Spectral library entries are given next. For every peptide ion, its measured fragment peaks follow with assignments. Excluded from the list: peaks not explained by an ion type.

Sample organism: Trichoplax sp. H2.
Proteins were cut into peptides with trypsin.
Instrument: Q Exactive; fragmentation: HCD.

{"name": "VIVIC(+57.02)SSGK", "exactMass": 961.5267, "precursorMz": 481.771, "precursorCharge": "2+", "mzs": [72.081,84.081,86.097,129.102,130.086,147.113,185.165,187.107,213.159,538.228,651.310,750.377], "intensities": [567,277,999,167,67,133,487,47,217,29,97,140], "assignment": ["immonium V","immonium K-NH3","immonium L/I","y1-H2O","y1-NH3","y1","a2","y2-NH3","b2","y5","y6","y7"]}
Match confidence: 99%

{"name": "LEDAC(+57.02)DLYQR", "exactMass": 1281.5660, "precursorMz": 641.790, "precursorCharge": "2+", "mzs": [101.071,102.055,175.119,215.138,225.123,243.133,339.165,358.160,466.235,694.345,854.383,925.416,1040.442], "intensities": [412,223,281,999,294,436,184,280,293,210,362,299,649], "assignment": ["immonium Q","immonium E","y1","a2","b2-H2O","b2","y5-NH3(2+)","b3","y3","y5","y6","y7","y8"]}
Match confidence: 99%

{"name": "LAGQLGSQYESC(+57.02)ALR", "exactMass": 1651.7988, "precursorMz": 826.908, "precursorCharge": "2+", "mzs": [157.133,175.119,185.128,186.087,257.123,342.213,370.208,606.304,735.343,898.400,1113.502,1170.515,1283.605], "intensities": [407,301,583,348,508,106,690,177,188,356,319,999,398], "assignment": ["a2","y1","b2","internal-GQ","internal-AGQ","y3-NH3","b4","y5","y6","y7","y9","y10","y11"]}
Match confidence: 99%

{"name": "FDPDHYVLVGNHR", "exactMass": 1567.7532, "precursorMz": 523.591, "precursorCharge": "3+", "mzs": [86.097,87.056,88.040,110.071,120.081,136.076,175.119,185.165,213.159,235.107,263.101,350.146,483.241,513.208,582.308,612.273,695.392,794.456], "intensities": [999,54,91,235,723,180,180,126,51,163,86,66,171,56,127,50,114,57], "assignment": ["immonium L/I","immonium N","immonium D","immonium H","immonium F","immonium Y","y1","internal-VL-CO","internal-VL","a2","b2","internal-PDH","y4","internal-PDHY","y5","internal-PDHYV","y6","y7"]}
Match confidence: 99%

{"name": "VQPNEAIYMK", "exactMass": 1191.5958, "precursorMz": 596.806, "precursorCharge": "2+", "mzs": [84.045,84.081,86.097,87.056,101.071,102.055,129.102,130.086,136.076,147.113,200.139,211.108,212.103,228.134,278.152,341.145,412.181,441.216,483.241,525.265,554.301,625.339,688.329,754.375,965.476], "intensities": [313,584,721,70,147,93,838,172,221,559,178,699,190,999,81,212,249,223,281,149,81,70,149,80,816], "assignment": ["immonium E-H2O","immonium K-NH3","immonium L/I","immonium N","immonium Q","immonium E","y1-H2O","y1-NH3","immonium Y","y1","a2","b2-NH3","internal-PN","b2","y2","internal-PNE","internal-PNEA","y3","y8(2+)","internal-PNEAI","y4","y5","internal-PNEAIY","y6","y8"]}
Match confidence: 99%